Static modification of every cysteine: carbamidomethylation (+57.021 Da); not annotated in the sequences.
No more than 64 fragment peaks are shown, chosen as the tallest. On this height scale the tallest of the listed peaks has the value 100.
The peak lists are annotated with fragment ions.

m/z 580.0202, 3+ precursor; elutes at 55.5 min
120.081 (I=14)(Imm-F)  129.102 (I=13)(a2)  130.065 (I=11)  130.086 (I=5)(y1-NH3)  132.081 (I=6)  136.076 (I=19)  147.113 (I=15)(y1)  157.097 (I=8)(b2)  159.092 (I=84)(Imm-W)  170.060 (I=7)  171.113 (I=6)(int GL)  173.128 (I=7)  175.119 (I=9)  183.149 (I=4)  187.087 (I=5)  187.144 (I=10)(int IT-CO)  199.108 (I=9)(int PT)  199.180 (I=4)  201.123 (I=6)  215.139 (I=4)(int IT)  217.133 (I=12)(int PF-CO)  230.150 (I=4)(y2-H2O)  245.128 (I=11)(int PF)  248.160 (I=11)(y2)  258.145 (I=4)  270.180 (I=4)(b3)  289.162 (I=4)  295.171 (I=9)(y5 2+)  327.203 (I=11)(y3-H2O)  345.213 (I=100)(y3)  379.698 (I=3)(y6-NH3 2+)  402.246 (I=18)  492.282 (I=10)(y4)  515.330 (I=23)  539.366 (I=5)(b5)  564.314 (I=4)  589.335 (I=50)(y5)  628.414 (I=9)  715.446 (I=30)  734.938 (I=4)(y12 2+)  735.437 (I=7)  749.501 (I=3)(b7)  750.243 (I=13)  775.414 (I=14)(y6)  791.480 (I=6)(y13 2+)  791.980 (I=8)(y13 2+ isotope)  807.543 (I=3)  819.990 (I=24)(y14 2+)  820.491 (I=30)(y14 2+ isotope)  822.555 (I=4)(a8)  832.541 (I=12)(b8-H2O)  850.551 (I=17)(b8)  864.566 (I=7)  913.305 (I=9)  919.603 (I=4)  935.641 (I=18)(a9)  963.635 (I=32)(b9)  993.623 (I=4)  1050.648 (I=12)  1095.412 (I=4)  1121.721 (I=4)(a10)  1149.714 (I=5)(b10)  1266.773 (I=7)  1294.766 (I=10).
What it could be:
1) VGLIRPITLWPFPTK	very strong, 99%
PTMs: none | Formula: C86H136N20O18 | Calculated monoisotopic mass: 1737.0341 Da | Explained intensity: 70% | Backbone bonds with an ion: 12 of 14 | From protein: Pyruvate flavodoxin/ferredoxin oxidoreductase domain protein (Cthe_0866, A3DDS1) | Location: 270-284 | Species: Acetivibrio thermocellus | Observed mass: 1737.039 Da | Order taken from the database: I4-R5, P6-I7
Probable co-eluting peptide: M(ox)PCTEDYLSLILNR (3+, m/z 580.95): 175.119 (y1), 289.162 (y2), 402.246 (y3), 515.330 (y4), 628.414 (y5), 715.446 (y6), 750.243 (b6), 913.305 (b7)

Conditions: The enzyme used for digestion was trypsin. Data were collected with HCD fragmentation on Q Exactive.